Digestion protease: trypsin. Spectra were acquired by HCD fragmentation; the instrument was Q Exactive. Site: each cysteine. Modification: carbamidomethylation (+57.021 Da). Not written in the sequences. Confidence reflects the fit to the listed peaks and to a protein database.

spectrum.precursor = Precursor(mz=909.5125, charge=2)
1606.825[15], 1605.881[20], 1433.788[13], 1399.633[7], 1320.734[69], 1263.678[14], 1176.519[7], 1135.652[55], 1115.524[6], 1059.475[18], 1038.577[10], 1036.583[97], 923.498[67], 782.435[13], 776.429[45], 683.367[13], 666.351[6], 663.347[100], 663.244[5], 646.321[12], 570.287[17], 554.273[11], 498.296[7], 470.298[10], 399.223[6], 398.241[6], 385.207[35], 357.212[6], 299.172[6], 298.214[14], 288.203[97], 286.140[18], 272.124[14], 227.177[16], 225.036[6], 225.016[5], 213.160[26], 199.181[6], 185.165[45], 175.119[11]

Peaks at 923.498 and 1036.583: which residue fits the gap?
A gap of 113.085 fits leucine or isoleucine (L/I), residue mass 113.084.

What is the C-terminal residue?
Arginine, R.

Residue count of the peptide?
Number of residues: 16.

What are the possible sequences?
LVGDLGQVLFLPYDLR [99%]

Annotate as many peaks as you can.
175.119 = y1, 288.203 = y2, 663.347 = y5, 776.429 = y6, 923.498 = y7, 1036.583 = y8, 1135.652 = y9, 1320.734 = y11, 1605.881 = y14, 213.160 = b2, 385.207 = b4, 498.296 = b5, 683.367 = b7, 782.435 = b8, 646.321 = y5-NH3, 666.351 = b7-NH3, 185.165 = a2, 357.212 = a4, 470.298 = a5, 272.124 = int. VGD, 286.140 = int. GDL, 299.172 = int. LGQ, 398.241 = int. LGQV